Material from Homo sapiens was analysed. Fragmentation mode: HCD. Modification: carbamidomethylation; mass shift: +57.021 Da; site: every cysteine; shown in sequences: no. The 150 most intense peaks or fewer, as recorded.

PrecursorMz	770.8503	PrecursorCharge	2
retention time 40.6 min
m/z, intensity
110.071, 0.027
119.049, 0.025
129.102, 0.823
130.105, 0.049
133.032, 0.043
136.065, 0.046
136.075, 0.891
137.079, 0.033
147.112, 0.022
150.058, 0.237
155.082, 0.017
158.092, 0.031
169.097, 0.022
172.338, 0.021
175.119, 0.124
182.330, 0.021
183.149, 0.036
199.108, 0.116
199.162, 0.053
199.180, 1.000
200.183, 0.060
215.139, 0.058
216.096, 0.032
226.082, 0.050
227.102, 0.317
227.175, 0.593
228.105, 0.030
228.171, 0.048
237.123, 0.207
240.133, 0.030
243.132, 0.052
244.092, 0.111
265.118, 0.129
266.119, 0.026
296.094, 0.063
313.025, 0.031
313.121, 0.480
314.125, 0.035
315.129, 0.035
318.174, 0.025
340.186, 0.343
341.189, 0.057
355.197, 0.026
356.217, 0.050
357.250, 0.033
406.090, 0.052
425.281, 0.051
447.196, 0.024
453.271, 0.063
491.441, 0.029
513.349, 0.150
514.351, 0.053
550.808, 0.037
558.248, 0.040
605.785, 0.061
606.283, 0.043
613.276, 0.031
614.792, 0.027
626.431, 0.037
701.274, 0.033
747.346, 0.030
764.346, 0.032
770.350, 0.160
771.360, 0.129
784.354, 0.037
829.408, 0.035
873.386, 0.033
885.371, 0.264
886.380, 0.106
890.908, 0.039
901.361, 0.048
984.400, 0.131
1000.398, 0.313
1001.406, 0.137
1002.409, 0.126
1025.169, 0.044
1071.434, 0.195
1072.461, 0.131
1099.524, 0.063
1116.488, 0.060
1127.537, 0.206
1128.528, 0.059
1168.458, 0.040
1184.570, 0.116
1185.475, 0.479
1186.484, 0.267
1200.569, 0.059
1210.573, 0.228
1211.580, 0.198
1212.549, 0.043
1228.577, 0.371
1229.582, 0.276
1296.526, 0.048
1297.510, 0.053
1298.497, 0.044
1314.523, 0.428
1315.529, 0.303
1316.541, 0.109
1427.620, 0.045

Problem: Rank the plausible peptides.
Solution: LLENADDREATYM, probability 99%

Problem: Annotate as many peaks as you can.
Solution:
- y1, 150.058
- y2, 313.121
- y7, 885.371
- y8, 1000.398
- y9, 1071.434
- y10, 1185.475
- y11, 1314.523
- y12, 1427.620
- b2, 227.175
- b3, 356.217
- b10, 1127.537
- b11, 1228.577
- b11^2, 614.792
- y10-NH3, 1168.458
- b11-H2O, 1210.573
- b11-H2O^2, 605.785
- a2, 199.180
- int LE-CO, 215.139
- int EN-CO, 216.096
- int EN-H2O, 226.082
- int TY-CO, 237.123
- int LE, 243.132
- int EN, 244.092
- int TY, 265.118
- int ENA, 315.129
- Y immonium, 136.075
- Y immonium M+1, 137.079
- a2 M+1, 200.183
- int TY M+1, 266.119
- y2 M+1, 314.125
- b11-H2O^2 M+1, 606.283
- y7 M+1, 886.380
- y8 M+1, 1001.406
- y8 M+2, 1002.409
- y10 M+1, 1186.484
- b11-H2O M+1, 1211.580
- b11 M+1, 1229.582
- y11 M+1, 1315.529
- y11 M+2, 1316.541

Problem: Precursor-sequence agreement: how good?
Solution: The deviation from the calculated m/z of 770.8510 is -1.0 ppm.

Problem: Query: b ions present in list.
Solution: b2, b3, b10 and b11.